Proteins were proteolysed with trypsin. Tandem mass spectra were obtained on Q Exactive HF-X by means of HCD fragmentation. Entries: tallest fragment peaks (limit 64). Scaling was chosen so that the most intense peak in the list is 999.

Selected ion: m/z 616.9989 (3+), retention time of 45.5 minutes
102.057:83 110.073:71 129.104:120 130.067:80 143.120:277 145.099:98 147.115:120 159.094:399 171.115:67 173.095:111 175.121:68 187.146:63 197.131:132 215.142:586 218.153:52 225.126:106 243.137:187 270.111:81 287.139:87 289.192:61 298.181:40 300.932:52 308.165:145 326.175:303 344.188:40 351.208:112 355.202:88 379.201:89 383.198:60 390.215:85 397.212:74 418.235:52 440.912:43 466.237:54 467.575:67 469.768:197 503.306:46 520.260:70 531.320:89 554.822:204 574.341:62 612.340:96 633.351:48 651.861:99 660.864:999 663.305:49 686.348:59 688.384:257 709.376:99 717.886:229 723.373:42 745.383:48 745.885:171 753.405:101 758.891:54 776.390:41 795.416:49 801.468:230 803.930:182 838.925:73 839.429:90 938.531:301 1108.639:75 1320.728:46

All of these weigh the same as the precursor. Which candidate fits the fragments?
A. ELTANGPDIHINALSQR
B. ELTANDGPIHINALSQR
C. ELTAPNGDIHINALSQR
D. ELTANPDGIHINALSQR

Chosen: D (ELTANPDGIHINALSQR).

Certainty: 99%
Peak labels:
660.864 → y12++
215.142 → a2
326.175 → b3-H2O
938.531 → y8
143.120 → int GI-CO
688.384 → y6
801.468 → y7
717.886 → y13++
554.822 → y10++
469.768 → y8++
243.137 → b2
803.930 → y15++
173.095 → int TA
225.126 → b2-H2O
753.405 → y14++
651.861 → y12-H2O++
709.376 → y13-NH3++
145.099 → int TA-CO
612.340 → y11++
287.139 → int TAN
390.215 → y3
102.057 → a1
270.111 → int PDG
1108.639 → y10
397.212 → b4-H2O
110.073 → imm(H)
520.260 → int PDGIH
175.121 → y1
171.115 → int GI
574.341 → y5
383.198 → int PDGI
795.416 → y15-NH3++
1320.728 → y12
344.188 → b3